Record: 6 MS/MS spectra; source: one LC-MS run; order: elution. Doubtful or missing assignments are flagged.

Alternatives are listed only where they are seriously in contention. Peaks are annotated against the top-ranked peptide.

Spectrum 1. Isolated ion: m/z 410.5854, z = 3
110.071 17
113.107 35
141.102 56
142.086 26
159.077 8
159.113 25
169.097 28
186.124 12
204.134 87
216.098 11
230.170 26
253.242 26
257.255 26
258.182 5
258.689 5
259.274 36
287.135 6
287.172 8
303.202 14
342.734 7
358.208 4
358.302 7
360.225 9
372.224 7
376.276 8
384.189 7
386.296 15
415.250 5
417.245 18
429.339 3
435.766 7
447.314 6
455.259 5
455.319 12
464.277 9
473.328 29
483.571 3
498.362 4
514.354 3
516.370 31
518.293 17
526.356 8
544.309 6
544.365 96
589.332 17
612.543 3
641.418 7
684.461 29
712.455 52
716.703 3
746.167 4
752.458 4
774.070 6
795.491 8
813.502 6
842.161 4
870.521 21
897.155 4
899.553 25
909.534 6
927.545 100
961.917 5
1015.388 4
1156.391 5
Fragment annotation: 376.276 = y1+ +K[+229.1629] | 447.314 = y2+ +A | 544.365 = y3+ +P | 641.418 = y4+ +P | 712.455 = y5+ +A | 927.545 = y7+ +QS | 464.277 = y7++ | 526.356 = y3-H2O+ | 909.534 = y7-H2O+ | 287.135 = internal QSA | 384.189 = internal QSAP | 230.170 = cleaved tag
Proposed peptide: [+229.1629]-AQSAPPAK[+229.1629] selected as M+2 (prob. 0.65)

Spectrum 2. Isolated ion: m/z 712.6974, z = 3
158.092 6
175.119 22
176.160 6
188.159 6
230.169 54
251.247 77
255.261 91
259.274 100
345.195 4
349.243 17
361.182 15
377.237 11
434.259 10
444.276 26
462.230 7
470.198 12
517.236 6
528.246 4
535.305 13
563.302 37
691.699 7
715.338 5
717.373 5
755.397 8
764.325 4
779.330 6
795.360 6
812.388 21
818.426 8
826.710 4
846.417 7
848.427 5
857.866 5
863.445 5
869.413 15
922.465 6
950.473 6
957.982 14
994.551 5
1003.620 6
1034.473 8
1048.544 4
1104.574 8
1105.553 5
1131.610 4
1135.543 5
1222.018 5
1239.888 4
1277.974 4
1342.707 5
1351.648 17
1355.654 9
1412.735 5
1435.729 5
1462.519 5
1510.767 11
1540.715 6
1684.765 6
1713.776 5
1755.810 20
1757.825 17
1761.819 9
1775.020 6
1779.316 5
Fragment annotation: 175.119 = y1+ +R | 361.182 = y3+ +GE | 462.230 = y4+ +T | 779.330 = y7+ +P[+15.9949]GM[+15.9949] | 377.237 = b1+ +[+229.1629]-F | 434.259 = b2+ +G | 563.302 = b3+ +E | 717.373 = b5+ +PG | 846.417 = b6+ +E | 158.092 = y1-NH3+ | 715.338 = y7-CH4SO+ | 812.388 = y8-CH4SO+ | 869.413 = y9-CH4SO+ | 1412.735 = y12-CH4SO+ | 349.243 = a1+ | 535.305 = a3+ | 818.426 = a6+ | 230.169 = cleaved tag
Proposed peptide: [+229.1629]-FGEPGEK[+229.1629]GPP[+15.9949]GM[+15.9949]TGER (prob. 0.70)

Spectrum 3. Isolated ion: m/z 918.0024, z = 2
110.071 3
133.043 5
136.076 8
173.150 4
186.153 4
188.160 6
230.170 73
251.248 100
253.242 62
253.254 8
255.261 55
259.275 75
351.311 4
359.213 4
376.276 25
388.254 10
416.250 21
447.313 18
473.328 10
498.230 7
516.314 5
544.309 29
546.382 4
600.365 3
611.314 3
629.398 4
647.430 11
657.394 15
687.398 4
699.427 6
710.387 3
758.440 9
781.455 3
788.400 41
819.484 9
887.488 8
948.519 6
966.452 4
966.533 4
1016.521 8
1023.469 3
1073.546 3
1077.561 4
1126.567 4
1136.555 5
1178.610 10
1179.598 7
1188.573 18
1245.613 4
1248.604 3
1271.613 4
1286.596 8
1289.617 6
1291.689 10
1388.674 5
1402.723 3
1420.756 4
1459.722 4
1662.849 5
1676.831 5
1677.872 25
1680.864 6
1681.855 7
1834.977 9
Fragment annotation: 376.276 = y1+ +K[+229.1629] | 447.313 = y2+ +A | 546.382 = y3+ +V | 647.430 = y4+ +T | 819.484 = y6+ +GD | 948.519 = y7+ +E | 1077.561 = y8+ +E | 1178.610 = y9+ +T | 1291.689 = y10+ +L | 710.387 = y11++ +Q | 416.250 = b1+ +[+229.1629]-W | 544.309 = b2+ +Q | 657.394 = b3+ +L | 758.440 = b4+ +T | 887.488 = b5+ +E | 1016.521 = b6+ +E | 1073.546 = b7+ +G | 1188.573 = b8+ +D | 1289.617 = b9+ +T | 1388.674 = b10+ +V | 1459.722 = b11+ +A | 1402.723 = y11-NH3+ | 1271.613 = b9-H2O+ | 388.254 = a1+ | 516.314 = a2+ | 629.398 = a3+ | 230.170 = cleaved tag
Proposed peptide: [+229.1629]-WQLTEEGDTVAK[+229.1629] (prob. 0.75)

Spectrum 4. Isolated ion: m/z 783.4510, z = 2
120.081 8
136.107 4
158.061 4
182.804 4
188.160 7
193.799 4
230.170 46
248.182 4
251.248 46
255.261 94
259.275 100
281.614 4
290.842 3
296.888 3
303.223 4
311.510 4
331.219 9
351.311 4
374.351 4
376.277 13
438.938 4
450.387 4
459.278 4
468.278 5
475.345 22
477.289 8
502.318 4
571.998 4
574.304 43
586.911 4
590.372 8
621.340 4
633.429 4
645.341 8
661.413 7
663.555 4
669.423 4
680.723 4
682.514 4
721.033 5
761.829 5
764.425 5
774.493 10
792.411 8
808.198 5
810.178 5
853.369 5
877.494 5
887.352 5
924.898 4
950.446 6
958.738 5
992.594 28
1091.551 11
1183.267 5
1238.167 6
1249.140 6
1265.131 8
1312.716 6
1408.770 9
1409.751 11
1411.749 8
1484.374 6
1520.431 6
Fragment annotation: 376.277 = y1+ +K[+229.1629] | 475.345 = y2+ +V | 590.372 = y3+ +D | 661.413 = y4+ +A | 774.493 = y5+ +L | 992.594 = y7+ +AF | 331.219 = b1+ +[+229.1629]-T | 459.278 = b2+ +Q | 574.304 = b3+ +N[+0.9840] | 645.341 = b4+ +A | 792.411 = b5+ +F | 1091.551 = b8+ +LAD | 303.223 = a1+ | 120.081 = immonium F | 230.170 = cleaved tag
Proposed peptide: [+229.1629]-TQN[+0.9840]AFLADVK[+229.1629] (prob. 0.99)
Mass error: +0.5 ppm; Protein's organism: Mytilus galloprovincialis; Order not shown by the fragments: none

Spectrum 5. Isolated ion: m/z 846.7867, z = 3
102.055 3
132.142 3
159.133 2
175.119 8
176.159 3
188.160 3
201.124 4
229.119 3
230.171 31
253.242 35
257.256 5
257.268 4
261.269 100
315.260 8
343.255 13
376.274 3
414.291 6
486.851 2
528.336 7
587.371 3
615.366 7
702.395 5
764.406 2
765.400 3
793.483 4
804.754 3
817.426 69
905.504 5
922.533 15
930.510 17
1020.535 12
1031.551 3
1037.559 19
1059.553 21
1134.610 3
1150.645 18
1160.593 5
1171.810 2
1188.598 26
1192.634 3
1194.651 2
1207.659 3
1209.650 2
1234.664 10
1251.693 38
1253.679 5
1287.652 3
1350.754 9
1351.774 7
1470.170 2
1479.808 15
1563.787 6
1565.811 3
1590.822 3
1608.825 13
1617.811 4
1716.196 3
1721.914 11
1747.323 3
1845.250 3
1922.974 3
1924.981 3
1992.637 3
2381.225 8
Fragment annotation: none
Proposed peptide: none found

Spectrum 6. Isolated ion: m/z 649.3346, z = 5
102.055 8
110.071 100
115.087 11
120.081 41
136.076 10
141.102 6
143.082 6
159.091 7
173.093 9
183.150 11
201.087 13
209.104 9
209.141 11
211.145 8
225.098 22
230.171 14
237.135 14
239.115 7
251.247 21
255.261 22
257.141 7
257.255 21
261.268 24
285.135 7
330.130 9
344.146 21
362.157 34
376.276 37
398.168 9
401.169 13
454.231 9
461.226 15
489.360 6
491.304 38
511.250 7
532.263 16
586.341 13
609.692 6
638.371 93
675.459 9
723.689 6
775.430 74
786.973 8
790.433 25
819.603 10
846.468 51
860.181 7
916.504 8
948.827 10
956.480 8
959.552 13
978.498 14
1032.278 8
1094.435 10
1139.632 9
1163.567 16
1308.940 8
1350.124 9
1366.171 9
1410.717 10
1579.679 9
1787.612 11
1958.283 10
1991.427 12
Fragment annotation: 376.276 = y1+ +K[+229.1629] | 491.304 = y2+ +D | 638.371 = y3+ +F | 775.430 = y4+ +H | 846.468 = y5+ +A | 959.552 = y6+ +I | 225.098 = b2+ +SH | 362.157 = b3+ +H | 461.226 = b4+ +V | 532.263 = b5+ +A | 344.146 = b3-H2O+ | 115.087 = internal AA-CO | 143.082 = internal AA | 173.093 = internal AE-CO | 183.150 = internal PI-CO | 201.087 = internal AE | 209.104 = internal AH | 209.141 = internal HV-CO | 211.145 = internal PI | 237.135 = internal HV | 239.115 = internal TH | 257.141 = internal HF-CO | 285.135 = internal HF | 330.130 = internal AEE | 401.169 = internal AAEE | 454.231 = internal PIEN | 102.055 = immonium E | 110.071 = immonium H | 120.081 = immonium F | 230.171 = cleaved tag
Proposed peptide: SHHVAFSAELTHPIENIAAEEIAHFDK[+229.1629] (prob. 0.90)
Mass error: +0.2 ppm; Order not shown by the fragments: S1-H2, F6-E21

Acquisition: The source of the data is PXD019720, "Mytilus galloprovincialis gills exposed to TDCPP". This sample is of Mytilus galloprovincialis origin. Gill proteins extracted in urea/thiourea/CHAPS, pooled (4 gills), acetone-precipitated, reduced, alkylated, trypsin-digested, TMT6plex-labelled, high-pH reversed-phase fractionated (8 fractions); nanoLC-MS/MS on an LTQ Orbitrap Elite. Sample conditions: run type: fraction series; material: gills; mixed conditions: control, solvent control (acetone) and TDCPP 10 µg/L at 7 and 28 days; extract: high pH reversed-phase peptide fraction; fraction: fraction 4. Proteolysis: trypsin. Acquired on LTQ Orbitrap Elite.